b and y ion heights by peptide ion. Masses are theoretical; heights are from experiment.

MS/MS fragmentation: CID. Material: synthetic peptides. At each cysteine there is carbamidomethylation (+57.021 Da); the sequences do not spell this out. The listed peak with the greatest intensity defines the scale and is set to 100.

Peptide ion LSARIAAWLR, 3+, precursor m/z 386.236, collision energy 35
(175.119,1)(y1) (201.123,7)(b2) (214.634,1)(b4 2+) (237.645,2)(y3 2+) (271.176,1)(b5 2+)
(272.160,1)(b3) (273.163,2)(y4 2+) (288.203,4)(y2) (306.695,7)(b6 2+) (308.682,1)(y5 2+)
(342.214,4)(b7 2+) (365.224,1)(y6 2+) (428.262,1)(b4) (435.253,2)(b8 2+) (443.275,2)(y7 2+)
(474.282,8)(y3) (478.793,71)(y8 2+) (491.795,1)(b9 2+) (522.309,100)(y9 2+) (541.346,1)(b5)
(545.319,10)(y4) (612.383,2)(b6) (616.357,1)(y5) (683.420,2)(b7) (729.441,1)(y6)
(869.499,1)(b8)

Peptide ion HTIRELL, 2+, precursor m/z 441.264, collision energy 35
(132.102,2)(y1) (239.114,33)(b2) (245.186,3)(y2) (254.653,1)(b4 2+) (319.174,16)(b5 2+)
(322.211,1)(y5 2+) (372.734,1)(y6 2+) (374.229,1)(y3) (375.716,100)(b6 2+) (508.299,2)(b4)
(530.330,11)(y4) (637.342,4)(b5) (643.414,86)(y5) (744.461,88)(y6) (750.426,9)(b6)

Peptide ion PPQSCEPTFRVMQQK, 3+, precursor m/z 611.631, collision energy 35
(195.113,2)(b2) (202.119,1)(y3 2+) (267.639,1)(y4 2+) (275.171,2)(y2) (317.173,1)(y5 2+)
(323.171,5)(b3) (395.224,2)(y6 2+) (403.230,1)(y3) (410.203,2)(b4) (534.270,5)(y4)
(567.808,93)(y9 2+) (570.234,6)(b5) (600.777,13)(b10 2+) (632.329,6)(y10 2+) (633.339,6)(y5)
(650.311,11)(b11 2+) (699.277,53)(b6) (712.345,16)(y11 2+) (715.831,35)(b12 2+) (755.861,75)(y12 2+)
(779.861,76)(b13 2+) (789.440,9)(y6) (796.329,3)(b7) (819.890,36)(y13 2+) (843.890,81)(b14 2+)
(868.416,100)(y14 2+) (897.377,3)(b8) (936.508,3)(y7) (1037.556,1)(y8) (1044.446,1)(b9)
(1134.609,5)(y9) (1200.547,1)(b10) (1263.651,1)(y10) (1299.615,1)(b11) (1423.682,1)(y11)
(1430.656,1)(b12) (1510.714,1)(y12) (1558.714,1)(b13)

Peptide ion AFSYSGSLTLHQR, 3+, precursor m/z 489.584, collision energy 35
(152.092,1)(y2 2+) (175.119,1)(y1) (219.113,11)(b2) (220.622,1)(y3 2+) (277.164,1)(y4 2+)
(303.178,1)(y2) (306.145,2)(b3) (327.688,1)(y5 2+) (384.230,1)(y6 2+) (427.746,1)(y7 2+)
(440.236,3)(y3) (456.257,9)(y8 2+) (469.208,4)(b4) (499.773,16)(y9 2+) (553.320,1)(y4)
(556.240,2)(b5) (581.304,10)(y10 2+) (613.262,1)(b6) (624.820,100)(y11 2+) (654.368,1)(y5)
(698.354,2)(y12 2+) (700.294,1)(b7) (767.452,1)(y6) (813.378,1)(b8) (854.484,1)(y7)
(911.506,1)(y8) (914.425,1)(b9) (998.538,1)(y9) (1161.601,1)(y10)

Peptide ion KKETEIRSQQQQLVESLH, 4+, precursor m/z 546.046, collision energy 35
(156.077,1)(y1) (178.600,1)(y3 2+) (206.115,1)(b5 3+) (243.121,1)(y4 2+) (244.147,1)(b4 2+)
(257.197,1)(b2) (269.161,1)(y2) (292.656,6)(y5 2+) (308.669,1)(b5 2+) (349.198,3)(y6 2+)
(356.193,4)(y3) (365.211,1)(b6 2+) (367.540,1)(b9 3+) (386.240,1)(b3) (410.226,4)(b10 3+)
(413.227,2)(y7 2+) (443.261,1)(b7 2+) (452.913,30)(b11 3+) (477.256,2)(y8 2+) (484.923,26)(y12 3+)
(485.235,26)(y4) (487.287,2)(b4) (495.599,100)(b12 3+) (522.618,1)(y13 3+) (533.293,91)(b13 3+)
(550.807,2)(b9 2+) (566.316,39)(b14 3+) (584.304,47)(y5) (599.315,1)(y15 3+) (605.315,1)(y10 2+)
(609.330,8)(b15 3+) (614.836,12)(b10 2+) (638.341,2)(b16 3+) (642.329,1)(y16 3+) (648.831,1)(y11 2+)
(676.036,1)(b17 3+) (678.865,13)(b11 2+) (685.027,2)(y17 3+) (697.388,25)(y6) (726.881,1)(y12 2+)
(729.414,1)(b6) (742.894,38)(b12 2+) (783.423,1)(y13 2+) (799.436,23)(b13 2+) (825.446,7)(y7)
(848.971,2)(b14 2+) (885.515,1)(b7) (898.469,1)(y15 2+) (913.492,1)(b15 2+) (953.505,1)(y8)
(957.008,1)(b16 2+) (972.547,1)(b8)

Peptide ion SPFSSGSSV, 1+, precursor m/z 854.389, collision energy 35
(292.150,1)(y3) (332.160,24)(b3) (349.172,3)(y4) (419.193,27)(b4) (436.204,10)(y5)
(506.225,22)(b5) (523.236,50)(y6) (563.246,30)(b6) (650.278,40)(b7) (670.304,100)(y7)
(737.310,42)(b8) (767.357,28)(y8)

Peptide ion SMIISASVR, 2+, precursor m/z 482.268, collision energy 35
(175.119,3)(y1) (216.632,1)(y4 2+) (219.080,45)(b2) (260.148,1)(y5 2+) (274.187,6)(y2)
(332.164,51)(b3) (361.219,16)(y3) (373.232,27)(y7 2+) (432.257,24)(y4) (438.752,2)(y8 2+)
(445.248,47)(b4) (519.289,80)(y5) (532.280,17)(b5) (603.317,8)(b6) (632.373,100)(y6)
(690.349,4)(b7) (745.457,94)(y7) (789.417,2)(b8) (876.497,1)(y8)

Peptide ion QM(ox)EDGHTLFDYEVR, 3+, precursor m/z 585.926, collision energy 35
(175.119,5)(y1) (202.119,1)(y3 2+) (274.187,21)(y2) (276.101,3)(b2) (283.650,4)(y4 2+)
(341.164,9)(y5 2+) (357.629,8)(b6 2+) (403.230,12)(y3) (405.144,3)(b3) (408.153,4)(b7 2+)
(414.698,10)(y6 2+) (464.695,9)(b8 2+) (471.240,9)(y7 2+) (520.171,13)(b4) (521.764,10)(y8 2+)
(538.229,5)(b9 2+) (566.293,36)(y4) (577.192,100)(b5) (618.804,33)(y10 2+) (676.318,17)(y11 2+)
(677.274,5)(b11 2+) (681.320,39)(y5) (714.251,6)(b6) (740.839,28)(y12 2+) (741.796,14)(b12 2+)
(791.330,14)(b13 2+) (814.357,4)(y13 2+) (815.299,3)(b7) (828.389,56)(y6) (928.383,5)(b8)
(941.473,10)(y7) (1042.520,8)(y8) (1236.601,1)(y10)

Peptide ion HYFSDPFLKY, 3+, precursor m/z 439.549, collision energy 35
(182.081,10)(y1) (212.134,1)(y3 2+) (224.603,1)(b3 2+) (268.119,1)(b4 2+) (285.668,1)(y4 2+)
(301.130,1)(b2) (310.176,3)(y2) (325.632,3)(b5 2+) (334.194,100)(y5 2+) (374.158,13)(b6 2+)
(391.708,3)(y6 2+) (423.260,25)(y3) (435.224,1)(y7 2+) (447.693,12)(b7 2+) (448.198,12)(b3)
(504.235,4)(b8 2+) (508.758,1)(y8 2+) (535.230,2)(b4) (568.282,11)(b9 2+) (570.329,10)(y4)
(590.290,1)(y9 2+) (650.257,49)(b5) (667.381,14)(y5) (747.310,7)(b6) (782.408,1)(y6)
(894.378,1)(b7) (1007.462,3)(b8)

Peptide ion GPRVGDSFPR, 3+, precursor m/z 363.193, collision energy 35
(136.589,2)(y2 2+) (155.081,2)(b2) (156.095,2)(b3 2+) (175.119,9)(y1) (205.629,2)(b4 2+)
(210.124,4)(y3 2+) (234.140,8)(b5 2+) (253.640,9)(y4 2+) (272.172,100)(y2) (291.653,23)(b6 2+)
(311.153,5)(y5 2+) (311.183,5)(b3) (335.169,21)(b7 2+) (389.198,4)(y7 2+) (408.704,27)(b8 2+)
(410.251,3)(b4) (419.240,22)(y3) (457.230,7)(b9 2+) (467.249,15)(y8 2+) (467.272,15)(b5)
(506.272,18)(y4) (515.775,5)(y9 2+) (582.299,10)(b6) (621.299,2)(y5) (669.331,4)(b7)
(678.321,1)(y6) (816.400,1)(b8) (933.490,1)(y8)

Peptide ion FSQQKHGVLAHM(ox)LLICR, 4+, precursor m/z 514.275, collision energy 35
(175.119,1)(y1) (224.620,1)(y3 2+) (235.108,2)(b2) (281.163,1)(y4 2+) (310.164,1)(b5 2+)
(320.170,1)(y7 3+) (335.150,3)(y2) (337.705,1)(y5 2+) (342.522,1)(b9 3+) (343.849,1)(y8 3+)
(363.166,1)(b3) (378.693,5)(b6 2+) (381.544,1)(y9 3+) (407.204,1)(b7 2+) (411.222,10)(y6 2+)
(411.888,14)(b11 3+) (433.574,1)(y11 3+) (448.234,16)(y3) (456.738,3)(b8 2+) (460.900,49)(b12 3+)
(479.260,8)(y12 3+) (498.594,100)(b13 3+) (521.959,1)(y13 3+) (536.289,5)(b14 3+) (548.799,4)(b10 2+)
(561.318,18)(y4) (564.645,2)(y14 3+) (607.331,6)(y15 3+) (617.328,26)(b11 2+) (619.320,1)(b5)
(621.346,4)(y10 2+) (627.327,1)(b16 3+) (636.342,16)(y16 3+) (649.857,14)(y11 2+) (674.402,14)(y5)
(690.846,2)(b12 2+) (718.387,4)(y12 2+) (747.388,1)(b13 2+) (782.434,1)(y13 2+) (803.930,2)(b14 2+)
(821.437,3)(y6) (860.472,1)(b15 2+) (910.493,1)(y15 2+) (912.469,1)(b8) (958.496,1)(y7)
(1029.533,1)(y8) (1096.590,1)(b10) (1241.686,1)(y10)